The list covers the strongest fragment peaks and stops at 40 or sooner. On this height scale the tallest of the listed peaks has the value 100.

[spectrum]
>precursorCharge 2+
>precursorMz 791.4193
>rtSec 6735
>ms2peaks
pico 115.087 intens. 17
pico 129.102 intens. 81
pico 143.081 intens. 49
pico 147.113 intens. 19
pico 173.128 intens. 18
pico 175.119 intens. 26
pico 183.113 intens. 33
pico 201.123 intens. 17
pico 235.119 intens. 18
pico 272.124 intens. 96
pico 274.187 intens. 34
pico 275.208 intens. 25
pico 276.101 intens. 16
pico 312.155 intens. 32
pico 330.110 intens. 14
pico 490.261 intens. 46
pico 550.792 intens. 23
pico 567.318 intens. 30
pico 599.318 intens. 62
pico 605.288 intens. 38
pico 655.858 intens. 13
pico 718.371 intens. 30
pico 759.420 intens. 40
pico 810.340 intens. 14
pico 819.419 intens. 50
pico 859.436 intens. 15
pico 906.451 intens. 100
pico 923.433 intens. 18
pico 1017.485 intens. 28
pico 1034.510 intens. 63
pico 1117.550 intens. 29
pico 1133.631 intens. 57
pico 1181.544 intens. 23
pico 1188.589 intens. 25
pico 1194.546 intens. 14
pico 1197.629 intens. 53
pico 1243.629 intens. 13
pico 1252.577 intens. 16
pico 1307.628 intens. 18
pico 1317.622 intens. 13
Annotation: y1 +K (147.113) | y2 +K (275.208) | y9^2+ (550.792) | y10 +P (1197.629) | y10^2+ (599.318) | y11^2+ +L (655.858) | b2 +AA (143.081) | b3 +E (272.124) | b11 (1194.546) | b12 +L (1307.628) | b13^2+ +K (718.371) | y1-18 (129.102) | y10-64 (1133.631) | y10-64^2+ (567.318) | b12-64 (1243.629) | a2 (115.087) | precursor-64^2+ (759.420)
Likeliest peptide: AAELPHM[+15.9949]DIEALKK
Confidence: 0.99
Runners-up: n/a
Chemical formula: C69H116N18O22S | Error: +0.5 ppm | Backbone bonds with an ion: 7 of 13
Likely interfering peptide: VTEAM[+15.9949]QSTLDSEVR/2 at m/z 791.38, with y1 (175.119) | b2 (201.123) | y2 (274.187) | y4 (490.261) | y5 (605.288) | y7 (819.419) | y8 (906.451) | y9 (1034.510) | y10 (1181.544) | y11 (1252.577)

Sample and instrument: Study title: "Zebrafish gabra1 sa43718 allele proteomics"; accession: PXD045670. The sample under study is from Danio rerio. Conditions of this sample: material: whole brain homogenate. Protein digestion was performed with trypsin. The spectra were recorded on Q Exactive.